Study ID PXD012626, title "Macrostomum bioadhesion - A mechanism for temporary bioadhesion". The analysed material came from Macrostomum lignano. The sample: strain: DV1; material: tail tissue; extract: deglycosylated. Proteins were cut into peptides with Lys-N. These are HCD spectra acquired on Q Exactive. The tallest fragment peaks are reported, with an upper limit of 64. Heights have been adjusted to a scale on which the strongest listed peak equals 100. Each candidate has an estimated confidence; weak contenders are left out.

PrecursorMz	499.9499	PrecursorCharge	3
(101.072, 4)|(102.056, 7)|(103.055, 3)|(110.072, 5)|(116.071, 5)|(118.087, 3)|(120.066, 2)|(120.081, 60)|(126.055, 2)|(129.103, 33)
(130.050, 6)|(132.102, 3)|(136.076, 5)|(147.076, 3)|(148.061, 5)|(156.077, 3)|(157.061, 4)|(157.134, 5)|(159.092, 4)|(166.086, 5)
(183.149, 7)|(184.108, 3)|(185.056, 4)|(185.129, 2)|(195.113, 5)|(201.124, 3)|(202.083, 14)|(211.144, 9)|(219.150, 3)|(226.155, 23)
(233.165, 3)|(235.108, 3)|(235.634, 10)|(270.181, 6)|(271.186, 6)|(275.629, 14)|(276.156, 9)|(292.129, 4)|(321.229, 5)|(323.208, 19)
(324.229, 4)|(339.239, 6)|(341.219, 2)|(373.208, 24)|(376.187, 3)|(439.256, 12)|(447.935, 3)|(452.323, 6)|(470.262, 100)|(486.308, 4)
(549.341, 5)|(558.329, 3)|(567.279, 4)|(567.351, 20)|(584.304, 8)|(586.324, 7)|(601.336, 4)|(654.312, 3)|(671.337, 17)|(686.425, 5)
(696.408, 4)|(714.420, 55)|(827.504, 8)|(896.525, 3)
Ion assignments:
148.061  y1
276.156  y2
373.208  y3
470.262  y4
235.634  y4²⁺
584.304  y5
671.337  y6
226.155  b2
339.239  b3
452.323  b4
567.351  b5
714.420  b6
827.504  b7
130.050  y1-H2O
567.279  y5-NH3
654.312  y6-NH3
321.229  b3-H2O
549.341  b5-H2O
696.408  b6-H2O
896.525  b8-H2O
686.425  a6
183.149  int PL-CO
195.113  int PP
201.124  int IS
202.083  int SN
211.144  int PL
323.208  int PPK
324.229  int PLL
376.187  int LDF
439.256  int PLLD
586.324  int PLLDF
102.056  Imm-E
120.081  Imm-F
Call: KPLLDFISNPPKE, very strong
Formula: C70H112N16O20
Calculated mass: 1496.8239 Da
Precursor mass error: +2.7 ppm
Matched intensity: 76%
Backbone bonds with an ion: 11 of 12
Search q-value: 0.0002
Neutral mass: 1496.828 Da